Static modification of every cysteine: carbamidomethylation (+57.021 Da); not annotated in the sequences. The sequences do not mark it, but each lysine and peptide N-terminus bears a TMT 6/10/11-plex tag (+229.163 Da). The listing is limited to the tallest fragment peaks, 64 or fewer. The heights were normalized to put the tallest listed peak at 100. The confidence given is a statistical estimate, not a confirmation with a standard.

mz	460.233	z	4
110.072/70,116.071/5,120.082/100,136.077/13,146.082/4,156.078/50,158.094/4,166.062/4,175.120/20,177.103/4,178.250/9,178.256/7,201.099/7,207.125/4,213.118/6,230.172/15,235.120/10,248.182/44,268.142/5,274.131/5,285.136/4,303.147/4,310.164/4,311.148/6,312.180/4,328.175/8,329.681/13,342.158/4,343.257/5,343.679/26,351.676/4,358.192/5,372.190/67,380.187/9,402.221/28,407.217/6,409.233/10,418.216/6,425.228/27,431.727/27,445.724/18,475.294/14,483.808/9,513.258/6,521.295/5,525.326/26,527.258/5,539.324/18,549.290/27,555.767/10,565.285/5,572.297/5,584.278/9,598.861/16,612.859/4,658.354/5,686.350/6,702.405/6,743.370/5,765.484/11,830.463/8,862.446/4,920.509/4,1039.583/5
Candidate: GDFHGFYGGVFPH(+15.99)R
Assignment confidence: likely, 70%
Lower-ranked matches: another sequence or form - unlikely, 30%
Neutral mass: 1836.903 Da
Marked peaks:
mz,ion
175.12,y1
328.18,y2
425.23,y3
213.12,y3(2+)
572.30,y4
402.22,b2
549.29,b3
686.35,b4
343.68,b4(2+)
743.37,b5
372.19,b5(2+)
445.72,b6(2+)
527.26,b7(2+)
555.77,b8(2+)
584.28,b9(2+)
158.09,y1-NH3
310.16,y2-H2O
311.15,y2-NH3
156.08,y2-NH3(2+)
407.22,y3-H2O
521.30,a3
658.35,a4
285.14,internal-FH
342.16,internal-FHG
110.07,immonium H
120.08,immonium F
136.08,immonium Y
230.17,whole tag

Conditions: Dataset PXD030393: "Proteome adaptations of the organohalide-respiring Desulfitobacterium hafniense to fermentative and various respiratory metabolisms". In terms of species, the sample is from Desulfitobacterium hafniense DCB-2. Conditions of this sample: strain: DCB-2; material: cells; extract: OFF-Gel peptide fraction; fraction: 10. Enzyme used for proteolysis: trypsin. Acquisition: HCD on Orbitrap Fusion Lumos.